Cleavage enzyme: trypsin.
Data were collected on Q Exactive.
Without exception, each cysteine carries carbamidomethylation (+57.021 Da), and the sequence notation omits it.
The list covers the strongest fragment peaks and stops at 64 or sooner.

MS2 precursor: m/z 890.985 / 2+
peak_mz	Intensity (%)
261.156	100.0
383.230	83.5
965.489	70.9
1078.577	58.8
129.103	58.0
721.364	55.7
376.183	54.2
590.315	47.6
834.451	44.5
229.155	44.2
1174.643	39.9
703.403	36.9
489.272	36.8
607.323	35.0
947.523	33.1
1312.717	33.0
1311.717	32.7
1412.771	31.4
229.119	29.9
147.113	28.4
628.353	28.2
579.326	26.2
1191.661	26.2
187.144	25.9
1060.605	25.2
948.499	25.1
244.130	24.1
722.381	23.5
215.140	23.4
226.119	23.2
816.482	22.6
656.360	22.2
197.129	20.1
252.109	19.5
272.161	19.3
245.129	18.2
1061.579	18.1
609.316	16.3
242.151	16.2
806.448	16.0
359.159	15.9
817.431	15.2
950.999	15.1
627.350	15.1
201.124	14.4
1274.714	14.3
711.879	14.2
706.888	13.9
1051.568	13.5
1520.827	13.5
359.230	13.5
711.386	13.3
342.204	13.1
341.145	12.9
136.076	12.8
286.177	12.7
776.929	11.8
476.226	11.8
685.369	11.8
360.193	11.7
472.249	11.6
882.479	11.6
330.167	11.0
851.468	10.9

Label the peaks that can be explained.
y1 (147.113) | y2 (261.156) | y3 (376.183) | y4 (489.272) | y5 (590.315) | y6 (703.403) | y7 (816.482) | y8 (947.523) | y9 (1060.605) | y10 (1174.643) | y11 (1311.717) | y11²⁺ (656.360) | y13²⁺ (776.929) | b2 (229.119) | b3 (342.204) | b5 (607.323) | b6 (721.364) | b7 (834.451) | b8 (965.489) | b9 (1078.577) | b10 (1191.661) | b13 (1520.827) | y1-H2O (129.103) | y2-NH3 (244.130) | y3-NH3 (359.159) | y10-NH3²⁺ (579.326) | y12-H2O²⁺ (711.386) | y12-NH3²⁺ (711.879) | b7-NH3 (817.431) | b11-H2O (1274.714) | a2 (201.124) | precursor-NH3²⁺ (882.479) | LT-CO internal (187.144) | LT-H2O internal (197.129) | LT internal (215.140) | LQ internal (242.151) | HN internal (252.109) | TLD internal (330.167) | y11+i (1312.717)

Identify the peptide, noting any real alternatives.
  LDLQHNLMLLTLDNK: 99%

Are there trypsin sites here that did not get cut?
Zero.